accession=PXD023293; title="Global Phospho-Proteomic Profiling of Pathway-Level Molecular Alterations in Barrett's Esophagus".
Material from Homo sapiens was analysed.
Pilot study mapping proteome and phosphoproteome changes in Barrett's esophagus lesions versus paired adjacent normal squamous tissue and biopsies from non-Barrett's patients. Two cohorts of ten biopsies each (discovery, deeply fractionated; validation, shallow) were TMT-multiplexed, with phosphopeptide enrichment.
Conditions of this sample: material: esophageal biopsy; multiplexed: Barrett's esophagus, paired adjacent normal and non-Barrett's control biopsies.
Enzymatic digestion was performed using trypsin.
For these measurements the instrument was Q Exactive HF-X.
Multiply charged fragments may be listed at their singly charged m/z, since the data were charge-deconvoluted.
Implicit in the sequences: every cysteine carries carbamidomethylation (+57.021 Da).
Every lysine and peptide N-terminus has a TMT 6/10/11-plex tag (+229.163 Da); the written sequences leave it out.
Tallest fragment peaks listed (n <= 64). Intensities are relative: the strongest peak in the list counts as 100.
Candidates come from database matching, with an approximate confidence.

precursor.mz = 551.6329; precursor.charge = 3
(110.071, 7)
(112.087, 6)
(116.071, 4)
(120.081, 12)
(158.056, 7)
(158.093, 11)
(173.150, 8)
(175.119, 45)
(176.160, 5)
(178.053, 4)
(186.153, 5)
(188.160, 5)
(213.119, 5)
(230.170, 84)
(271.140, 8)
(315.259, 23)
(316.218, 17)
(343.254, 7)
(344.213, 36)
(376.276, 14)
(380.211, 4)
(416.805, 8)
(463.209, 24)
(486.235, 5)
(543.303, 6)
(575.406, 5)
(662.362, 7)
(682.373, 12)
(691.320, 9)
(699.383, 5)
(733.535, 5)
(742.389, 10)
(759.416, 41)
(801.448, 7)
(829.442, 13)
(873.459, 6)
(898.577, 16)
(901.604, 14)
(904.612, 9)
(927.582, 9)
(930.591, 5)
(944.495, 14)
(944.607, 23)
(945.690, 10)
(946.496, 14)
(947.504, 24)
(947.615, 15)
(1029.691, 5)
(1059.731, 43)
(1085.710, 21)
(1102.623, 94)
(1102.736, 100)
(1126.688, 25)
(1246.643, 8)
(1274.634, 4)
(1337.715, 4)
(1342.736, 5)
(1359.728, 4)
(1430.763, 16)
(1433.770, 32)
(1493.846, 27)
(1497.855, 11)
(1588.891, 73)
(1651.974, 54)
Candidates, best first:
- IM[Oxidation]KDLDQCR - 0.90
Mods: oxidation on M2; Calculated monoisotopic mass: 1651.8791 Da; Error: -1.4 ppm; Intensity explained: 22%; Bonds covered: 4 of 8; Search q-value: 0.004; Precursor neutral mass: 1651.877 Da
Peak labels:
- 112.087: Imm-R-NH3
- 158.093: y1-NH3
- 175.119: y1
- 230.170: cleaved tag
- 315.259: a1
- 343.254: b1
- 463.209: y3
- 691.320: y5
- 898.577: b4-CH4SO
- 1126.688: b6-CH4SO
- 1246.643: y8-CH4SO